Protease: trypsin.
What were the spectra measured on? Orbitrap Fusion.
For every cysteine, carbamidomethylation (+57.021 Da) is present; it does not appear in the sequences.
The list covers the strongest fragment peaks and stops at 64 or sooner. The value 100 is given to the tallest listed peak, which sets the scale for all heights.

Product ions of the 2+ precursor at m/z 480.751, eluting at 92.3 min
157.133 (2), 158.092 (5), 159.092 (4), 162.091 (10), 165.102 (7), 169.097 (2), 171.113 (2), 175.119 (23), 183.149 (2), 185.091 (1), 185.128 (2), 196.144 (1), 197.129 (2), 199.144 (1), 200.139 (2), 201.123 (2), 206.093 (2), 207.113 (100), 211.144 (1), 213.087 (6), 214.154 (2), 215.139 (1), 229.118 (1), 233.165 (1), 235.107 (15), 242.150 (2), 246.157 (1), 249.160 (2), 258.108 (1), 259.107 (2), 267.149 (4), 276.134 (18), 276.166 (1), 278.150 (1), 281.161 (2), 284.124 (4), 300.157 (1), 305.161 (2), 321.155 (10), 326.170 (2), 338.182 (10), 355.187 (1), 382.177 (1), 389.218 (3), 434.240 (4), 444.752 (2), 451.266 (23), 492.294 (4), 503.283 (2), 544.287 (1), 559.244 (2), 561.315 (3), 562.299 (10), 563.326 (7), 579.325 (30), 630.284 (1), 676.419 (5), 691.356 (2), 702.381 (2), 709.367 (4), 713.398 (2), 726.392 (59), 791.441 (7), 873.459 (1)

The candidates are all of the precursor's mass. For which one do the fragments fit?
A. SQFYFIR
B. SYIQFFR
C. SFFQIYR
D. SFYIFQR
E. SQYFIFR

Answer C: SFFQIYR. b and y ions matched to peaks: 2 for A, 2 for B, 8 for C, 5 for D and 2 for E.

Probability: 99%
Annotated peaks: 158.092 [y1-NH3+] | 175.119 [y1+] | 207.113 [a2+] | 214.154 [internal QI-CO] | 235.107 [b2+] | 242.150 [internal QI] | 276.134 [internal FQ] | 321.155 [y2-NH3+] | 338.182 [y2+] | 355.187 [y5-NH3++] | 382.177 [b3+] | 389.218 [internal FQI] | 434.240 [y3-NH3+] | 451.266 [y3+] | 561.315 [y4-H2O+] | 562.299 [y4-NH3+] | 579.325 [y4+] | 709.367 [y5-NH3+] | 726.392 [y5+] | 873.459 [y6+]
Another precursor seems to contribute: APDLAAVFR [z=2] - 169.097 [b2+] | 284.124 [b3+] | 492.294 [y4+] | 563.326 [y5+] | 791.441 [y7+]